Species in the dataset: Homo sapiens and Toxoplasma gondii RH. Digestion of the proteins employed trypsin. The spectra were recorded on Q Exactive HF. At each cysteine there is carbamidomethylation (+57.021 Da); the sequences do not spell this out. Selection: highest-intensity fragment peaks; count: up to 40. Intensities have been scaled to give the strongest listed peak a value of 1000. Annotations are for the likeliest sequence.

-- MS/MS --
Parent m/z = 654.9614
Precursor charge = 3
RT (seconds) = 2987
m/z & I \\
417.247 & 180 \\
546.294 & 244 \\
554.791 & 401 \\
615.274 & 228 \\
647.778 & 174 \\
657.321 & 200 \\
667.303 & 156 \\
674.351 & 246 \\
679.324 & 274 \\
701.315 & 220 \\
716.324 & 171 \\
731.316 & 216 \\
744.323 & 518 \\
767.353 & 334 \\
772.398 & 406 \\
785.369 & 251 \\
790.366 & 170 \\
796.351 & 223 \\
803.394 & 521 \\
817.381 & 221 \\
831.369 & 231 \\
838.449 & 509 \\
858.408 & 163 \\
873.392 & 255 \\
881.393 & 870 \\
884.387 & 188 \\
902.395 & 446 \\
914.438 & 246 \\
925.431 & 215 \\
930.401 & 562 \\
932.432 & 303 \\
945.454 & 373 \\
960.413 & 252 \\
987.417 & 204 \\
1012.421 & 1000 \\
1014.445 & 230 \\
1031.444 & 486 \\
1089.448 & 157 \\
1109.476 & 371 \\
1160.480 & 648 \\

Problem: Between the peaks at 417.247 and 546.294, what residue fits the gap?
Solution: The peaks are 129.047 apart, matching glutamate (E) with residue mass 129.043.

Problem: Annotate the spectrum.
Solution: 417.247 is y5+; 546.294 is y6+; 615.274 is b5+; 657.321 is y7-NH3+; 674.351 is y7+; 716.324 is a6+; 744.323 is b6+; 785.369 is y8-H2O+; 803.394 is y8+; 817.381 is y14++; 873.392 is y15-NH3++; 914.438 is y9-H2O+; 930.401 is b7+; 932.432 is y9+; 1031.444 is b8+; 1160.480 is b9+

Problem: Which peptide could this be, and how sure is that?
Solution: AEEEREWTEEQEAGAAK
Confidence: 0.99

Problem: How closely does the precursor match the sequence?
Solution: Theory gives m/z 654.9607; the error is then +1.1 ppm.

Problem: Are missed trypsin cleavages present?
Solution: Missed cleavages: 1; C-terminal to R5.

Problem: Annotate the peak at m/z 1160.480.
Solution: Identity of m/z 1160.480: b9+ - the first 9 residues (AEEEREWTE), charge 1+.

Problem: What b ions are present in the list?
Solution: b5, b6, b7, b8 and b9.